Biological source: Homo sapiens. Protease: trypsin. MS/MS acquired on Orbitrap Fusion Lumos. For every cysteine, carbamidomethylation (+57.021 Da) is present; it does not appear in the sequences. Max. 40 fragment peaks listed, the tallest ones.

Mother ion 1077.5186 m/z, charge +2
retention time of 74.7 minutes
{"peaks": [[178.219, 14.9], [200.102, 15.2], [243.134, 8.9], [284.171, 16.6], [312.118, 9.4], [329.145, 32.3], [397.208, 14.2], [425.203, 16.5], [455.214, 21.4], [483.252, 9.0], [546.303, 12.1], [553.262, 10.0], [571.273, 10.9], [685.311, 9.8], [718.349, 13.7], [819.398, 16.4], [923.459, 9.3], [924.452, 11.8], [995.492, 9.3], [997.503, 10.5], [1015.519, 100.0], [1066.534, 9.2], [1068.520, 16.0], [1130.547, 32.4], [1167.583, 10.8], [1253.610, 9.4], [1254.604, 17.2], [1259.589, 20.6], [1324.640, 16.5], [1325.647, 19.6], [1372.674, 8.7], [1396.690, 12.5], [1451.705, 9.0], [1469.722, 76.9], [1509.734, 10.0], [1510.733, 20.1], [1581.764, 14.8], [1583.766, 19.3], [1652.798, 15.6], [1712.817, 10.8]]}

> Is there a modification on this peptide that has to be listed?
No, none to report.

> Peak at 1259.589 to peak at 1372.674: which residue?
The difference is 113.085, which corresponds to leucine or isoleucine (L/I), residue mass 113.084.

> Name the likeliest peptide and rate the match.
QAEIENPLEDPVTGDYVHK
ID confidence: very high

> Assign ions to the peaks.
284.171 is y2, 546.303 is y4, 718.349 is y6, 819.398 is y7, 1015.519 is y9, 1130.547 is y10, 1259.589 is y11, 1372.674 is y12, 1469.722 is y13, 1583.766 is y14, 1712.817 is y15, 200.102 is b2, 329.145 is b3, 571.273 is b5, 685.311 is b6, 997.503 is y9-H2O, 1451.705 is y13-H2O, 312.118 is b3-NH3, 425.203 is b4-NH3, 553.262 is b5-H2O, 1068.520 is prec-H2O^2, 243.134 is internal EI, 455.214 is internal PLED

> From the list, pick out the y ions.
y2, y4, y6, y7, y9, y10, y11, y12, y13, y14 and y15.

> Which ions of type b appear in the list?
b2, b3, b5 and b6.

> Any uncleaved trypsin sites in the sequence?
None were missed.